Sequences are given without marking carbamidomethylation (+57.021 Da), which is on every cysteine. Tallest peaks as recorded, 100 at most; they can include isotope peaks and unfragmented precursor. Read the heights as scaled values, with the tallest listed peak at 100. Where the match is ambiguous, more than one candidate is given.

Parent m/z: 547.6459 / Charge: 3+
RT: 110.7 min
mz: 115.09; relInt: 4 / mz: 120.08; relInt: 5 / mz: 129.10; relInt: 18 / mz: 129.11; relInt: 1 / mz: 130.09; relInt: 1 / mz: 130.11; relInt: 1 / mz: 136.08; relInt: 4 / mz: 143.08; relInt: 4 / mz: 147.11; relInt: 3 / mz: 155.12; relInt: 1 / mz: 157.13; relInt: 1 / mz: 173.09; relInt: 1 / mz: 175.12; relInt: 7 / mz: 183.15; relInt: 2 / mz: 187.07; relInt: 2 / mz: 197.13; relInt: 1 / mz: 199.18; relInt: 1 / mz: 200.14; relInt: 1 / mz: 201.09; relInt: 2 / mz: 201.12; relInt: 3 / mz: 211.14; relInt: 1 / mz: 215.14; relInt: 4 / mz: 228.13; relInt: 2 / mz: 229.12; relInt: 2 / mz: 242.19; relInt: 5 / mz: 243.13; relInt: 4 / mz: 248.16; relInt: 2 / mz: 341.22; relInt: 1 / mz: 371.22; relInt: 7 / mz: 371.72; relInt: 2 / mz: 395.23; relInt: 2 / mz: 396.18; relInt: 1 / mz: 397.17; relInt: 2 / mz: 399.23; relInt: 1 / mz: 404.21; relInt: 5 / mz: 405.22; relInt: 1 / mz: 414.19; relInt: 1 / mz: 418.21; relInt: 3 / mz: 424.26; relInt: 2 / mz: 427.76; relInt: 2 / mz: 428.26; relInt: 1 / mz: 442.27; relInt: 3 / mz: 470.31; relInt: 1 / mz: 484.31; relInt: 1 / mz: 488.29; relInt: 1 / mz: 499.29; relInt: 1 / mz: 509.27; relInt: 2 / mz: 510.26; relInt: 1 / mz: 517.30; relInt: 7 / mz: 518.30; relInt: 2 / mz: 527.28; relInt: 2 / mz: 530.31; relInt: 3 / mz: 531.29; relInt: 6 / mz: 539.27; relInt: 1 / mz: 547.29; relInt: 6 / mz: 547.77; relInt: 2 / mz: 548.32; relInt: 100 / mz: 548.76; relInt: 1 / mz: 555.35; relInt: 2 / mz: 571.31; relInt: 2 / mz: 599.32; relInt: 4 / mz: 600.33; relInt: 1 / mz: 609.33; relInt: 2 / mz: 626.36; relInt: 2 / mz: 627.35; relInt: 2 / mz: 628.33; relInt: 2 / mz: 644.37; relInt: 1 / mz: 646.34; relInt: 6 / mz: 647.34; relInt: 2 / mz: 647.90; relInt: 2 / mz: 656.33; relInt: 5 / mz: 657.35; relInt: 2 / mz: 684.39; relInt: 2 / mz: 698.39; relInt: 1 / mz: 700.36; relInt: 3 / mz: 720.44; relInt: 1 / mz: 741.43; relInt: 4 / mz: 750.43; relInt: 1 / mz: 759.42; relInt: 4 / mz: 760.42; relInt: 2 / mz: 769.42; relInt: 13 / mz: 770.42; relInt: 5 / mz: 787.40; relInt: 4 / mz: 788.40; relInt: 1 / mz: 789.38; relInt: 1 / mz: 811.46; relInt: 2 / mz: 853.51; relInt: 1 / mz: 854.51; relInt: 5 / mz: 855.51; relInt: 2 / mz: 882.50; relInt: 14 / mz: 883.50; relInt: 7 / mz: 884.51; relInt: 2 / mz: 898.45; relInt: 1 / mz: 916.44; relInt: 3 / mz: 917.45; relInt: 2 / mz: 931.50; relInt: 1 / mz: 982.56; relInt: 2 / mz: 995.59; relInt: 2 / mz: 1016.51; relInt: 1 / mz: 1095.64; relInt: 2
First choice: AAELRDLLLELKAEG
Chance of being right: 99%
Elemental formula: C72H125N19O24
Calculated monoisotopic mass: 1639.9145 Da
Explained intensity: 28%
Bond coverage: 7 of 14
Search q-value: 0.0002
Observed mass: 1639.916 Da
Order not fixed by the main ion series: E3-D6, K12-G15
Peak labels: a2 at 115.09 | Imm-R at 129.11 | b2 at 143.08 | y2-H2O at 187.07 | y4 at 404.21 | y4 13C at 405.22 | int(ELKA) at 442.27 | int(LELK) at 484.31 | y5-H2O at 499.29 | y5 at 517.30 | y5 13C at 518.30 | y6-H2O at 628.33 | y6 at 646.34 | y6 13C at 647.34 | b6 at 656.33 | a7 at 741.43 | y7 at 759.42 | y7 13C at 760.42 | b7 at 769.42 | b7 13C at 770.42 | a8 at 854.51 | a8 13C at 855.51 | b8 at 882.50 | b8 13C at 883.50 | b8 13C2 at 884.51 | b9 at 995.59
Probable second peptide in the scan: QGVEIVVESTGFFTK/3 at m/z 547.62, with y1 at 147.11 | y2 at 248.16 | y3 at 395.23 | b4 at 414.19 | b5 at 527.28 | y5 at 599.32 | y6 at 700.36 | y7 at 787.40 | y8 at 916.44

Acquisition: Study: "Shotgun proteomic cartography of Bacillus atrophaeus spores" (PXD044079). Species: Bacillus atrophaeus ATCC 9372. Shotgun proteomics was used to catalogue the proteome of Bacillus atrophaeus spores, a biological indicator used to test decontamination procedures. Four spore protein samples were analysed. Sample conditions: strain: ATCC 9372; material: spores; extract: SDS-PAGE single band, trypsin digest. The sample was digested using trypsin. The mass spectrometer used for acquisition was Q Exactive HF.